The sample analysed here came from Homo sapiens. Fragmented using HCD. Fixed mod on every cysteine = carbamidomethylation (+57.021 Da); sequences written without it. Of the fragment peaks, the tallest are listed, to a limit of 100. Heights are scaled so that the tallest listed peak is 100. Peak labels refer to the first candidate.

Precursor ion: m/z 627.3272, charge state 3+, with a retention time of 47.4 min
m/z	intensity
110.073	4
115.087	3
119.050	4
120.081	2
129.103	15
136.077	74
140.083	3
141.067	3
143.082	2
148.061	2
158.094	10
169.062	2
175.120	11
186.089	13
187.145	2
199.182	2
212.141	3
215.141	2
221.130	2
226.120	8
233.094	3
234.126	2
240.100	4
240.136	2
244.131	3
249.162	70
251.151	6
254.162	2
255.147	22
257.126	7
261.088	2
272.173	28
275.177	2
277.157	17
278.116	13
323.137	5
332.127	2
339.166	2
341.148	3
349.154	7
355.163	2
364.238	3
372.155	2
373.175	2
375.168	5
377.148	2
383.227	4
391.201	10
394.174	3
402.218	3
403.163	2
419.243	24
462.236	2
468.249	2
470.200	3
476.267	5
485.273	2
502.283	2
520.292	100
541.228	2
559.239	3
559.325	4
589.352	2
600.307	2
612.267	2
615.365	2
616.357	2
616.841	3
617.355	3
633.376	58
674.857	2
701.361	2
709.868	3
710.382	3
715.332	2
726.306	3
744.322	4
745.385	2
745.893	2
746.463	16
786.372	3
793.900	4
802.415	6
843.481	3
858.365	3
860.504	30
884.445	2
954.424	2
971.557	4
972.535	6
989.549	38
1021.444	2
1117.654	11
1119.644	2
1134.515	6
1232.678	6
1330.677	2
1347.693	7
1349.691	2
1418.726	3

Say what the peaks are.
| m/z | ion |
|---|---|
| 175.120 | y1 |
| 272.173 | y2 |
| 419.243 | y3 |
| 520.292 | y4 |
| 633.376 | y5 |
| 746.463 | y6 |
| 860.504 | y7 |
| 989.549 | y8 |
| 1117.654 | y9 |
| 559.325 | y9 2+ |
| 1232.678 | y10 |
| 616.841 | y10 2+ |
| 1347.693 | y11 |
| 1418.726 | y12 |
| 709.868 | y12 2+ |
| 745.385 | y13 2+ |
| 802.415 | y14 2+ |
| 277.157 | b2 |
| 391.201 | b3 |
| 462.236 | b4 |
| 1134.515 | b10 |
| 158.094 | y1-NH3 |
| 254.162 | y2-H2O |
| 255.147 | y2-NH3 |
| 402.218 | y3-NH3 |
| 502.283 | y4-H2O |
| 615.365 | y5-H2O |
| 843.481 | y7-NH3 |
| 1330.677 | y11-NH3 |
| 701.361 | y12-NH3 2+ |
| 793.900 | y14-NH3 2+ |
| 249.162 | a2 |
| 115.087 | int AA-CO |
| 143.082 | int AA |
| 186.089 | int NA |
| 187.145 | int IT-CO |
| 215.141 | int IT |
| 244.131 | int DK |
| 257.126 | int NAA |
| 278.116 | int YN |
| 349.154 | int YNA |
| 355.163 | int DKE-H2O |
| 372.155 | int NAAD |
| 373.175 | int DKE |
| 485.273 | int KENL |
| 120.081 | imm F |
| 136.077 | imm Y |
| 745.893 | y13 2+ isotope |

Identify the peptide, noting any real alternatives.
1. IYNAADDKENLITFPR (99%)